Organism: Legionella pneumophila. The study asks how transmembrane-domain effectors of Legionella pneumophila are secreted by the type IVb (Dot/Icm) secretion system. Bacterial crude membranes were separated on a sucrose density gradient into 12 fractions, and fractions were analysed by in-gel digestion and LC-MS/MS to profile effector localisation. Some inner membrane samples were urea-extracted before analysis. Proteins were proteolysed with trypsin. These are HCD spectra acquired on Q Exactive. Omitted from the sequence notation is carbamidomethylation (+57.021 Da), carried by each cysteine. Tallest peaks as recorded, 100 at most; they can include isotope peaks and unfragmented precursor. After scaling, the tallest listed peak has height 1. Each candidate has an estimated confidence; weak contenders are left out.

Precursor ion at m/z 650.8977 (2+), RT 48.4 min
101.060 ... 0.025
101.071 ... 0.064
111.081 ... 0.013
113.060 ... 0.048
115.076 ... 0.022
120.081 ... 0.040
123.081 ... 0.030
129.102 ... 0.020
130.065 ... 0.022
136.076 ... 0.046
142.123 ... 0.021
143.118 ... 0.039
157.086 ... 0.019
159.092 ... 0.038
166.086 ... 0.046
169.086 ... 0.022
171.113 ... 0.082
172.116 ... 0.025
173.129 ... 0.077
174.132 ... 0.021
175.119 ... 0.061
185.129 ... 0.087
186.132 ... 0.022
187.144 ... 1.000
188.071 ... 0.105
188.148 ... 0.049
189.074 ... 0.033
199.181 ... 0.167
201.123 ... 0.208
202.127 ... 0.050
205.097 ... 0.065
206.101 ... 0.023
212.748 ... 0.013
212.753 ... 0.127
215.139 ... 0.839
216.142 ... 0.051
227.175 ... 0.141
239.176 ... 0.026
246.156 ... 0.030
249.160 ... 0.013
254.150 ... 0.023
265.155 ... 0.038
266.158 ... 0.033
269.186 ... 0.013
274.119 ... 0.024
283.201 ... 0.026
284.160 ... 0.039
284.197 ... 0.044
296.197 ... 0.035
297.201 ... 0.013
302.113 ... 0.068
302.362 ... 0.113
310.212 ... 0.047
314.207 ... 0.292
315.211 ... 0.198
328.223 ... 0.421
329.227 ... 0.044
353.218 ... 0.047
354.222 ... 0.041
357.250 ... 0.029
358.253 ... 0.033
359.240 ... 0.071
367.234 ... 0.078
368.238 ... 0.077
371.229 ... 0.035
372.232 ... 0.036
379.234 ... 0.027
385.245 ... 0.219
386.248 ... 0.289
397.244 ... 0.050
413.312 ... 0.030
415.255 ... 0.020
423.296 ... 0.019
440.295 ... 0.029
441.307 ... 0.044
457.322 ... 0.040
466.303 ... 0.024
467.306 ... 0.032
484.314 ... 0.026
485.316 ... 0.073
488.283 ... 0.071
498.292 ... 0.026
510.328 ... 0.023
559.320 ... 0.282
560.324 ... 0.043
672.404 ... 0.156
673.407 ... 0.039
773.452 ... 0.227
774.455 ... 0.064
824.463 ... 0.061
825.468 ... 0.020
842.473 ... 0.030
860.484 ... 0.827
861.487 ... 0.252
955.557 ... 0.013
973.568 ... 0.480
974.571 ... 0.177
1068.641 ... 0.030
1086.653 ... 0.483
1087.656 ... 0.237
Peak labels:
173.129	internal LS-CO
174.132	internal LS-CO 13C
175.119	y1
185.129	internal IA
186.132	internal IA 13C
187.144	a2
188.148	a2 13C
199.181	internal IL-CO
201.123	internal LS
202.127	internal LS 13C
215.139	b2
216.142	b2 13C
227.175	internal IL
246.156	y2
296.197	internal LLS-H2O
297.201	internal LLS-H2O 13C
310.212	b3-H2O
314.207	internal LLS
328.223	b3
329.227	b3 13C
359.240	y3
413.312	a4
415.255	internal LLST
423.296	b4-H2O
441.307	b4
488.283	y4
510.328	b5-H2O
559.320	y5
560.324	y5 13C
672.404	y6
673.407	y6 13C
773.452	y7
774.455	y7 13C
842.473	y8-H2O
860.484	y8
861.487	y8 13C
955.557	y9-H2O
973.568	y9
974.571	y9 13C
1068.641	y10-H2O
1086.653	y10
1087.656	y10 13C
Match: TILLSTIAEIAR, 99%
Mods: none; Mass error: +3.6 ppm; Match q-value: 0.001; Neutral mass: 1299.781 Da; Residues whose order the peaks leave open: T1-I2